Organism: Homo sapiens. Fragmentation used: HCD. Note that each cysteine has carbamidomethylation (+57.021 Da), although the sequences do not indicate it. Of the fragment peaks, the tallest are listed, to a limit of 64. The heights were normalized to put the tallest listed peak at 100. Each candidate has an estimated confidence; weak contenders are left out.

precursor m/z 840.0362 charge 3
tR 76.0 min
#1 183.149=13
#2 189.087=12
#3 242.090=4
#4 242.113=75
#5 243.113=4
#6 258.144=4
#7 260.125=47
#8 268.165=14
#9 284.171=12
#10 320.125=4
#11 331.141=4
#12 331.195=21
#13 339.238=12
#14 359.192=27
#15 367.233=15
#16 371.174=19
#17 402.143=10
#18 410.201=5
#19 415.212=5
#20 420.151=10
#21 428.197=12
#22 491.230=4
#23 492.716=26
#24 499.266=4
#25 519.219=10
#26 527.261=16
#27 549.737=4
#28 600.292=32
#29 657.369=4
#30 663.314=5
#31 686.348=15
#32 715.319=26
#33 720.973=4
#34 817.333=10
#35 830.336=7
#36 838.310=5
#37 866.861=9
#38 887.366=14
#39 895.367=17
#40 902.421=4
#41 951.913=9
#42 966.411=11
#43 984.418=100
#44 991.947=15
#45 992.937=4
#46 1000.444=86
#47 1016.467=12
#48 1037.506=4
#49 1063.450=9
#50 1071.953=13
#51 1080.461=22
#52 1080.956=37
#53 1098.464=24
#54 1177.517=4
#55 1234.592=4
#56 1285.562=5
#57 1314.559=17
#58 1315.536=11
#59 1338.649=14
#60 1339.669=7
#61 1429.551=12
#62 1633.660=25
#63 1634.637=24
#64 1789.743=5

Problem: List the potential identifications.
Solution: TSAVCPLGVGFDSENPGDDGQMHK
Estimated confidence: 99%

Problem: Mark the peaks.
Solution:
m/z 284.17: y2
m/z 415.21: y3
m/z 600.29: y5
m/z 715.32: y6
m/z 830.34: y7
m/z 887.37: y8
m/z 984.42: y9
m/z 492.72: y9++
m/z 1098.46: y10
m/z 549.74: y10++
m/z 1314.56: y12
m/z 1429.55: y13
m/z 1633.66: y15
m/z 817.33: y15++
m/z 866.86: y16++
m/z 1789.74: y17
m/z 895.37: y17++
m/z 951.91: y18++
m/z 1000.44: y19++
m/z 1080.46: y20++
m/z 189.09: b2
m/z 260.13: b3
m/z 359.19: b4
m/z 519.22: b5
m/z 966.41: y9-H2O
m/z 991.95: y19-NH3++
m/z 1071.95: y20-NH3++
m/z 242.11: b3-H2O
m/z 331.20: a4
m/z 491.23: a5
m/z 258.14: internal SAV
m/z 268.17: internal PLG
m/z 320.13: internal GFD
m/z 331.14: internal AVC
m/z 367.23: internal PLGV
m/z 371.17: internal CPL
m/z 428.20: internal AVCP
m/z 243.11: b3-H2O isotope
m/z 1080.96: y20++ isotope

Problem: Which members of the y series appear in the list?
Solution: y2, y3, y5, y6, y7, y8, y9, y10, y12, y13, y15, y16, y17, y18, y19 and y20.

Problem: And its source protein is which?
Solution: Cation-independent mannose-6-phosphate receptor (IGF2R, P11717), residues 2274 to 2297.

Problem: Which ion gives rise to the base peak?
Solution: The peak at m/z 984.418 is assigned to y9, which represents the last 9 residues (PGDDGQMHK), charge 1+.

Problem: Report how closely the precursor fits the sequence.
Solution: The theoretical m/z is 840.0373, which gives an error of -1.3 ppm.